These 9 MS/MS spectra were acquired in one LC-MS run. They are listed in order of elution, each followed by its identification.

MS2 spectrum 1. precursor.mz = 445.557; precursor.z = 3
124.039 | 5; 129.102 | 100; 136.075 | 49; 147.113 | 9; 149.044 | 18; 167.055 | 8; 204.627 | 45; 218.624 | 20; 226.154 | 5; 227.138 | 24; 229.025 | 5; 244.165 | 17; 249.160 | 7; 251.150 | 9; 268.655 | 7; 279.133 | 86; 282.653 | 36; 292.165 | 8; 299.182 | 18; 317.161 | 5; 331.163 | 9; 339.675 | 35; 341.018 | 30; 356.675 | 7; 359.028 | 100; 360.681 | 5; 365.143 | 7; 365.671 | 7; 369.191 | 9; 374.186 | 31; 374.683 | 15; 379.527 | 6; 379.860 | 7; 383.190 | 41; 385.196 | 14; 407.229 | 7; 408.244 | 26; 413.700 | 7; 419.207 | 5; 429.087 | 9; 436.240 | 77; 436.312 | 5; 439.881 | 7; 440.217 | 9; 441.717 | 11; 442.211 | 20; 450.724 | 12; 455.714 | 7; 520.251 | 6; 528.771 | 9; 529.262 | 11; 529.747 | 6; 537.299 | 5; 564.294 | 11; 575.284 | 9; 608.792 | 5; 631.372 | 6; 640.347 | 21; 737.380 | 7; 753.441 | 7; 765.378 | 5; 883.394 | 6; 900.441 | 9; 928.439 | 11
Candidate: TC[+57.0215]NTQVHLHPK [very likely, 90%]
Calculated monoisotopic mass: 1333.6561 Da; From protein: Ubiquitin carboxyl-terminal hydrolase CYLD (CYLD, Q9NQC7); Protein's organism: Homo sapiens
Peaks accounted for: y1-H2O (129.102), y1 (147.113), y2-H2O (226.154), y2-NH3 (227.138), y2 (244.165), p-NH3+++ (439.881), p-NH3+++ iso1 (440.217), y9++ (537.299), y10-NH3++ (608.792), y5 (631.372)

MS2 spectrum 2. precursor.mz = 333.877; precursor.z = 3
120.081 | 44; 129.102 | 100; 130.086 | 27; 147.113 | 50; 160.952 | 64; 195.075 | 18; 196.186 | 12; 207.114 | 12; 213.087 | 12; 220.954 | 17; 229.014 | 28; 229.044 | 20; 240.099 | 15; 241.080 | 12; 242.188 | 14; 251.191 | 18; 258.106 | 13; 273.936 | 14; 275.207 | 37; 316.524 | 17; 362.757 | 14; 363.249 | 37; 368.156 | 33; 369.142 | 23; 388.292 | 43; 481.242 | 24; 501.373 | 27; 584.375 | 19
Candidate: QEQLLLKK [near certain, 99%]
Calculated monoisotopic mass: 998.6124 Da; From protein: Signal transducer and activator of transcription 1-alpha/beta (STAT1, P42224); Protein's organism: Homo sapiens
Peaks accounted for: y1-H2O (129.102), y1-NH3 (130.086), y1 (147.113), b2-H2O (240.099), b2-NH3 (241.080), y4++ (251.191), b2 (258.106), y2 (275.207), y6-NH3++ (363.249), b3-H2O (368.156), b3-NH3 (369.142), y3 (388.292), b4-H2O (481.242), y4 (501.373)

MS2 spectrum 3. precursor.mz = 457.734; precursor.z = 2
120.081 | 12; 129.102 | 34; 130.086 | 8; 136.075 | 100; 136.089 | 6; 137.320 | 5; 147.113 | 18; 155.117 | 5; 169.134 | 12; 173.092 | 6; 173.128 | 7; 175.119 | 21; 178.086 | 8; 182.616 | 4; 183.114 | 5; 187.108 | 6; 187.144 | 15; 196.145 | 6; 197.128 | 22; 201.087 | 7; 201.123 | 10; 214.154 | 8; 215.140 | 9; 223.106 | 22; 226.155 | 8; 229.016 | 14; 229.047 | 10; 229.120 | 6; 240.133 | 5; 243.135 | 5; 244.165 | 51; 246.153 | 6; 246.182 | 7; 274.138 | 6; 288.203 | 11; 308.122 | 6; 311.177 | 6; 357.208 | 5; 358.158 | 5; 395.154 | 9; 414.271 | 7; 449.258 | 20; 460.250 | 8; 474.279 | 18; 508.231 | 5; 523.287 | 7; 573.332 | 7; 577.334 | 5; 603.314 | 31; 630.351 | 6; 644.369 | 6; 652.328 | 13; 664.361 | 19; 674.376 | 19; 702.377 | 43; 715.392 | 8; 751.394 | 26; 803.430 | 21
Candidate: YSSYGLPK [near certain, 99%]
Calculated monoisotopic mass: 913.4545 Da; From protein: Prickle-like protein 2 (PRICKLE2, Q7Z3G6); Protein's organism: Homo sapiens
Peaks accounted for: y1-H2O (129.102), y1-NH3 (130.086), imm. Y (136.075), y1 (147.113), a2 (223.106), y2-H2O (226.155), y2 (244.165), int(SYG) (308.122), int(SSYG) (395.154), y4 (414.271), y5 (577.334), y6 (664.361), y7 (751.394)

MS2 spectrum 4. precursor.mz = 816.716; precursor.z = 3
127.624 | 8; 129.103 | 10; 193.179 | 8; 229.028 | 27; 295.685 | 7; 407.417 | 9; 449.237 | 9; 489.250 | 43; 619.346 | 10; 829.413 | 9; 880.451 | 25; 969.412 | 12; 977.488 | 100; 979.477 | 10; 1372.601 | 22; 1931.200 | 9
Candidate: GKLSAEENPDDSEVPSSSGINSTK [very likely, 90%]
Calculated monoisotopic mass: 2447.1300 Da; From protein: General transcription factor 3C polypeptide 3 (GTF3C3, Q9Y5Q9); Protein's organism: Homo sapiens
Peaks accounted for: y1-H2O (129.103), y4 (449.237), y10++ (489.250), y6 (619.346), b8 (829.413), y9 (880.451), y10 (977.488), b13 (1372.601)

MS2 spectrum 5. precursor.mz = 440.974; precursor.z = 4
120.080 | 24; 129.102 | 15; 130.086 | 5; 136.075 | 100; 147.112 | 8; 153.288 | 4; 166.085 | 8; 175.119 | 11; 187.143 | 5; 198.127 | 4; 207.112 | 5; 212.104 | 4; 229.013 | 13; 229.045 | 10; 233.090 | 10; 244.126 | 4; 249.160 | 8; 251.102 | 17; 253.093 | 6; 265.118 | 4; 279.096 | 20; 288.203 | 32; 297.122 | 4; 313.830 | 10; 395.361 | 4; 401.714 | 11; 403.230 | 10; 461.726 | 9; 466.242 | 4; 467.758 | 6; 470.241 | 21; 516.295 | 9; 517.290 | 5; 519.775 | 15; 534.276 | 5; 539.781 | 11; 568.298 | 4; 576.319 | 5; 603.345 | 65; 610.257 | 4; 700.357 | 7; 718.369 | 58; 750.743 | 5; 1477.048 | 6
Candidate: DHAGASALVHALDRGDR [very likely, 90%]
Calculated monoisotopic mass: 1759.8714 Da; From protein: Ankyrin repeat domain-containing protein 34A (ANKRD34A, Q69YU3); Protein's organism: Homo sapiens
Peaks accounted for: y1 (175.119), b2 (253.093), y8+++ (313.830), y7++ (401.714), y8-NH3++ (461.726), y8++ (470.241), y9++ (519.775), y10++ (576.319), b7 (610.257)

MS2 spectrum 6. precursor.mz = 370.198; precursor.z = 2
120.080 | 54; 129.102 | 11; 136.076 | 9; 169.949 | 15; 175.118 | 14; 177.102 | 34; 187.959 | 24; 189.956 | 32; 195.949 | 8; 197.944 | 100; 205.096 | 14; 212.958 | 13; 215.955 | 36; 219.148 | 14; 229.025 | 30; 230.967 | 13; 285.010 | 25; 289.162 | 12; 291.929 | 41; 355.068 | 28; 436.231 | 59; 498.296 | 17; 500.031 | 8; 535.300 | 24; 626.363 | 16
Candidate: GFVFGGR [near certain, 98%]
Calculated monoisotopic mass: 738.3813 Da; From protein: Kelch domain-containing protein 2 (KLHDC2, Q9Y2U9); Protein's organism: Homo sapiens
Peaks accounted for: imm. F (120.080), y1 (175.118), a2 (177.102), b2 (205.096), y3 (289.162), y4 (436.231), y5 (535.300)

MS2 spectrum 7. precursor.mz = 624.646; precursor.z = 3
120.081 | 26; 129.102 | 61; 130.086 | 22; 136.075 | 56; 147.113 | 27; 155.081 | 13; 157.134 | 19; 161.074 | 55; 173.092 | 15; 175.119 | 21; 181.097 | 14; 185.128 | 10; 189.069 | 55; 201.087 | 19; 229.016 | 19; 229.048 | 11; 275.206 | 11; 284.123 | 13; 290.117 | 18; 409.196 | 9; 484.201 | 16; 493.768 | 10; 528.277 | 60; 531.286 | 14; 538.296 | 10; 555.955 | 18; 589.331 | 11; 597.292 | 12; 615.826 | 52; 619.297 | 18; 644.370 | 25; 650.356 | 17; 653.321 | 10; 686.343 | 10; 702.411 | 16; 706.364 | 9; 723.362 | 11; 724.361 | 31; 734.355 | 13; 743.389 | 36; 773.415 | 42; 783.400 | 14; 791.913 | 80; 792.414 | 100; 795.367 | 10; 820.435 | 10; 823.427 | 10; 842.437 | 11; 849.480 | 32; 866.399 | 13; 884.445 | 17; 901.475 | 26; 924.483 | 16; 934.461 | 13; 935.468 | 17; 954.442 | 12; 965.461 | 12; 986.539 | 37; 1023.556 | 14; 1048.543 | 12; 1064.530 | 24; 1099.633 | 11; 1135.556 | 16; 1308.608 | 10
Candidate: GMTPGEAEIHFLENAKK [near certain, 99%]
Calculated monoisotopic mass: 1870.9247 Da; From protein: Band 4.1-like protein 1 (EPB41L1, Q9H4G0); Protein's organism: Homo sapiens
Peaks accounted for: imm. F (120.081), y1-H2O (129.102), y1-NH3 (130.086), y1 (147.113), a2 (161.074), b2 (189.069), y2 (275.206), int(PGE) (284.123), b3 (290.117), int(PGEAE) (484.201), y8++ (493.768), y14+++ (528.277), y5 (589.331), y11++ (650.356), y6 (702.411), y12-NH3++ (706.364), y13++ (743.389), y14-NH3++ (783.400), y14++ (791.913), y14++ iso1 (792.414), y15++ (842.437), y7 (849.480), y8 (986.539), y9 (1099.633)
Likely interfering peptide: LAYQELQIDR (2+, m/z 624.83): y1 (175.119), b2 (185.128), y4 (531.286), y5 (644.370), y6 (773.415), y7 (901.475), y8 (1064.530)

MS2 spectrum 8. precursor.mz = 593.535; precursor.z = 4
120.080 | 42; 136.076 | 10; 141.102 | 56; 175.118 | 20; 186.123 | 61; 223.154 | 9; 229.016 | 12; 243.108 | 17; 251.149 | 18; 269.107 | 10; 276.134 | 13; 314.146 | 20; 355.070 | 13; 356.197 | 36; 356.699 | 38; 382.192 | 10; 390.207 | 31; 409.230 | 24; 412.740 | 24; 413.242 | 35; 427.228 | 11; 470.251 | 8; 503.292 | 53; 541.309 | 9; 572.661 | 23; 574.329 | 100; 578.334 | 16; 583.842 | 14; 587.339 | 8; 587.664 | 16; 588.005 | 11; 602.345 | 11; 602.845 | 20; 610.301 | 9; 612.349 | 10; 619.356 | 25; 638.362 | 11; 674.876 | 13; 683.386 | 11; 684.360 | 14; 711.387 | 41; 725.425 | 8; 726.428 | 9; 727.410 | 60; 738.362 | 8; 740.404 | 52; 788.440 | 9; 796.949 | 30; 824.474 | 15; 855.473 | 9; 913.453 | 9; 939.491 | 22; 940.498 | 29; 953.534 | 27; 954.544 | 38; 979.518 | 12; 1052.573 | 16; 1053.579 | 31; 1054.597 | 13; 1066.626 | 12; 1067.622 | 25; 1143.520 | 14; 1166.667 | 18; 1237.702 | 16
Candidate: MHIVEQTEFIDDQTFQPHR [very likely, 90%]
Calculated monoisotopic mass: 2370.1063 Da; From protein: Rho GTPase-activating protein 35 (ARHGAP35, Q9NRY4); Protein's organism: Homo sapiens
Peaks accounted for: imm. F (120.080), y1 (175.118), b2 (269.107), b3 (382.192), y3 (409.230), b5 (610.301), y5 (684.360), b6 (738.362), y7 (913.453), y9 (1143.520)

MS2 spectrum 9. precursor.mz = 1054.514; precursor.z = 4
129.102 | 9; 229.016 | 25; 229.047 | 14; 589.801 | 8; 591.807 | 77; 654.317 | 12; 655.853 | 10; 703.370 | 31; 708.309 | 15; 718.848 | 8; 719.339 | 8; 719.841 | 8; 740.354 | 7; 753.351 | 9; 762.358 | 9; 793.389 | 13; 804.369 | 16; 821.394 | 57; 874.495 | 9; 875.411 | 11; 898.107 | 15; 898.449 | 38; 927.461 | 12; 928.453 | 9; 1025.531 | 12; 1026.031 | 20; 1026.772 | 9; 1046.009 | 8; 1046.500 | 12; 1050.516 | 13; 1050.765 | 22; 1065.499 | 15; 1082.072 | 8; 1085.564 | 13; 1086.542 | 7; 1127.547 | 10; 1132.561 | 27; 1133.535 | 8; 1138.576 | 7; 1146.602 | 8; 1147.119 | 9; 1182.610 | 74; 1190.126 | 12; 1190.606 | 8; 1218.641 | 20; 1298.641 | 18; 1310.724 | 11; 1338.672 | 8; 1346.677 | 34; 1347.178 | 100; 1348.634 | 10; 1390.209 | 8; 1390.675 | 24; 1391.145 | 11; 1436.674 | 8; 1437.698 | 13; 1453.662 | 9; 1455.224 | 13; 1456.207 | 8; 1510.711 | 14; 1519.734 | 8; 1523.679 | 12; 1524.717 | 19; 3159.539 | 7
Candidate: NPGSTNHIPFLEESPC[+57.0215]GSQISSEHSVIKPPLGDSPGSLSR [very likely, 90%]
Calculated monoisotopic mass: 4214.0338 Da; From protein: WD repeat-containing protein 47 (WDR47, O94967); Protein's organism: Homo sapiens
Peaks accounted for: b11++ (589.801), y12++ (591.807), b12++ (654.317), y13++ (655.853), y7 (703.370), b7 (708.309), b13++ (718.848), b14-H2O++ (753.351), b14++ (762.358), a8 (793.389), b8-NH3 (804.369), b8 (821.394), y9 (875.411), y26+++ (898.107), y26+++ iso1 (898.449), y20++ (1025.531), y20++ iso1 (1026.031), b10 (1065.499), y21++ (1082.072), y11 (1085.564), y12 (1182.610), y13 (1310.724), y26++ (1346.677), y26++ iso1 (1347.178), y27++ (1390.209), b13 (1436.674), y29-NH3++ (1510.711)

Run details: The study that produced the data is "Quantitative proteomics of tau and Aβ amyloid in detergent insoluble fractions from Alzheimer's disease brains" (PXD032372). Sample source (organism): Homo sapiens. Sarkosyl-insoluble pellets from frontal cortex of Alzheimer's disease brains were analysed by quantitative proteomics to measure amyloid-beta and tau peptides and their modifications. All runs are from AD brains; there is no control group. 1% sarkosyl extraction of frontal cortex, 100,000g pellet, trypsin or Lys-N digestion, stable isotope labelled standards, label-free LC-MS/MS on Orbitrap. Experimental condition: material: frontal cortex; clinical group: Alzheimer's disease. The proteins underwent trypsin digestion. Fragment spectra were generated by HCD and measured on Orbitrap Eclipse.